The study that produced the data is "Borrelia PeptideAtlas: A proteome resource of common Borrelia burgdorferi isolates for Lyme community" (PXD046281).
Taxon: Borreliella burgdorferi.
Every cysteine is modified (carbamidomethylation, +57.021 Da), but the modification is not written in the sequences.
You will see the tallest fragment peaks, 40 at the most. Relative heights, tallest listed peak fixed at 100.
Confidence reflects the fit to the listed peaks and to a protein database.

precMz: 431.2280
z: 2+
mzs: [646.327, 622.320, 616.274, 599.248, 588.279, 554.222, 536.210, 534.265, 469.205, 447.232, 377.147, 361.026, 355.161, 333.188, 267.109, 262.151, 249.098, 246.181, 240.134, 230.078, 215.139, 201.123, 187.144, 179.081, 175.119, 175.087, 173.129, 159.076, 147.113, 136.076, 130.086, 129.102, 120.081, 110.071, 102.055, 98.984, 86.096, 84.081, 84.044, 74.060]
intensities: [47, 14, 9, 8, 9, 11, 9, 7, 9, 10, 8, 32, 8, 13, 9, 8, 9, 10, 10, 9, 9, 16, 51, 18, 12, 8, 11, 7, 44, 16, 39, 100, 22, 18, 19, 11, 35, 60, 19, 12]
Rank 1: (pyro)-EKDNFVK
Certainty: high, 99%
Modified residues: cyclisation to pyroglutamate on the N-terminus
Chemical formula: C39H60N10O12
Monoisotopic mass: 860.4392 Da
Precursor error: +2.6 ppm
Precursor neutral mass: 860.441 Da
Order not fixed by the main ion series: E1-K2
Fragment matches:
m/z 84.044: a1
m/z 84.081: Imm-K-NH3
m/z 102.055: Imm-E
m/z 120.081: Imm-F
m/z 129.102: y1-H2O
m/z 130.086: y1-NH3
m/z 147.113: y1
m/z 240.134: b2
m/z 246.181: y2
m/z 355.161: b3
m/z 377.147: int. DNF
m/z 469.205: b4
m/z 588.279: a5
m/z 599.248: b5-NH3
m/z 616.274: b5
m/z 622.320: y5